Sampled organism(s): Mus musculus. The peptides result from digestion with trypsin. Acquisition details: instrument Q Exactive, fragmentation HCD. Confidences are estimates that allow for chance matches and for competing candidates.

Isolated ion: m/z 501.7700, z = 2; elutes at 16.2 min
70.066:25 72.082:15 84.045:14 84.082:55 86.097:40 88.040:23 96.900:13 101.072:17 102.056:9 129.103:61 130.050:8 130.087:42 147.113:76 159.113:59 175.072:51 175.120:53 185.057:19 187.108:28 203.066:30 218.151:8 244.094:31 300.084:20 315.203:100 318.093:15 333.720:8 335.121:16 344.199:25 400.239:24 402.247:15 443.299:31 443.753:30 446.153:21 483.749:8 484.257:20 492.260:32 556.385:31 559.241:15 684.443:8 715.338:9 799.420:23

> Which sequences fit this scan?
SVERENIR
How sure: 95%

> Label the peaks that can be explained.
72.082 imm. V, 84.045 imm. E-H2O, 86.097 imm. L/I, 102.056 imm. E, 159.113 a2, 175.120 y1, 187.108 b2, 344.199 y5(2+), 402.247 y3, 715.338 b6

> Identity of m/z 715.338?
You are looking at b6 at m/z 715.338, which corresponds to the first 6 residues (SVEREN), charge 1+.